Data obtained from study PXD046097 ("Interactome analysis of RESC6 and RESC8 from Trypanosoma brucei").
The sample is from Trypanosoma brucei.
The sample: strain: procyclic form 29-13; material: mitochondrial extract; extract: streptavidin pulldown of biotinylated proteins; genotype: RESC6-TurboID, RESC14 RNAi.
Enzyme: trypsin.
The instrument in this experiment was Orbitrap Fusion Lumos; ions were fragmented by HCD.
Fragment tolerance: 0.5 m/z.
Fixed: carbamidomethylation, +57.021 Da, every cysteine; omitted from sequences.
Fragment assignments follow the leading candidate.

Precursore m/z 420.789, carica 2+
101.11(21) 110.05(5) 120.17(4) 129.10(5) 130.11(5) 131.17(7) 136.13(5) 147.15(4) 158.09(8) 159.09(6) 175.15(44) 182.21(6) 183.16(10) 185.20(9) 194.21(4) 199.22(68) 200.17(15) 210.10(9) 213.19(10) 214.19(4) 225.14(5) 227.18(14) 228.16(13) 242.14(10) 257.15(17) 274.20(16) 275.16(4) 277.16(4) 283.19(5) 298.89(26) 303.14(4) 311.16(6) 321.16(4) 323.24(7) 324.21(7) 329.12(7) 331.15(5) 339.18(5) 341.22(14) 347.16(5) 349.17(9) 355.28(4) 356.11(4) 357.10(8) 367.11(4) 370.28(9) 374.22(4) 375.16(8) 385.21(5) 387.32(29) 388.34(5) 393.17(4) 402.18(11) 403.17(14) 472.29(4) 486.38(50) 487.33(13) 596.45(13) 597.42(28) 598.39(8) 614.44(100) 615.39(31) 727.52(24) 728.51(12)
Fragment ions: 175.15 y1 +R; 274.20 y2 +V; 387.32 y3 +L; 486.38 y4 +V; 614.44 y5 +Q; 727.52 y6 +L; 227.18 b2 +LL; 355.28 b3 +Q; 158.09 y1-NH3; 257.15 y2-NH3; 370.28 y3-NH3; 596.45 y5-H2O; 597.42 y5-NH3; 199.22 a2; 388.34 y3 M+1; 487.33 y4 M+1; 598.39 y5-NH3 M+1; 615.39 y5 M+1; 728.51 y6 M+1
Proposed peptide: LLQVLVR
Confidence: firm, 99%
Other contenders: nothing close
Modifications: none; Formula: C39H73N11O9; Calculated monoisotopic mass: 839.5593 Da; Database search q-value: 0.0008; From protein: Uncharacterized protein (Tb10.6k15.1120, Q38A46); Position in protein: 7-13; Organism: Trypanosoma brucei; Neutral mass: 839.563 Da; Residues the ladder does not order: none